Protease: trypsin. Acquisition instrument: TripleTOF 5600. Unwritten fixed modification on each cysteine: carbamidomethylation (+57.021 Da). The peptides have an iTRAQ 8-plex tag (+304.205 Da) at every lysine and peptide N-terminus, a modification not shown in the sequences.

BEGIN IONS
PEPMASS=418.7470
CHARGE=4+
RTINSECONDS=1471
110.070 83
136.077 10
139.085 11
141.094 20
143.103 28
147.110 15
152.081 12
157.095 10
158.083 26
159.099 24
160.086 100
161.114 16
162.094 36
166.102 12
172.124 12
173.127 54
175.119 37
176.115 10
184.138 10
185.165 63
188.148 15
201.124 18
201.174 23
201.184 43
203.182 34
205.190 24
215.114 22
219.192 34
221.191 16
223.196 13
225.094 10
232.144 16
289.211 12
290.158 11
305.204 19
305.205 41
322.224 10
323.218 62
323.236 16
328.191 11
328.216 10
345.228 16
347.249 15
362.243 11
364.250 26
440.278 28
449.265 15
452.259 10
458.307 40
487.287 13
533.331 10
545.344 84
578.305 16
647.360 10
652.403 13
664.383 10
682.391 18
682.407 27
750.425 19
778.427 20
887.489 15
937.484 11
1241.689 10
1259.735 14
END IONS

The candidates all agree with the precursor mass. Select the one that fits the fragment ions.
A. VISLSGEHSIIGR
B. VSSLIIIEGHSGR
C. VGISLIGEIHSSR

Best fit: A
b and y ions matched to peaks: 9 for A, 3 for B and 1 for C.

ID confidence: almost certain
Marked peaks:
| m/z | ion |
|---|---|
| 175.119 | y1+ |
| 232.144 | y2+ |
| 345.228 | y3+ |
| 458.307 | y4+ |
| 545.344 | y5+ |
| 682.407 | y6+ |
| 290.158 | y8+++ |
| 578.305 | y11++ |
| 664.383 | b10++ |
| 215.114 | y2-NH3+ |
| 937.484 | y9-H2O+ |
| 110.070 | imm. H |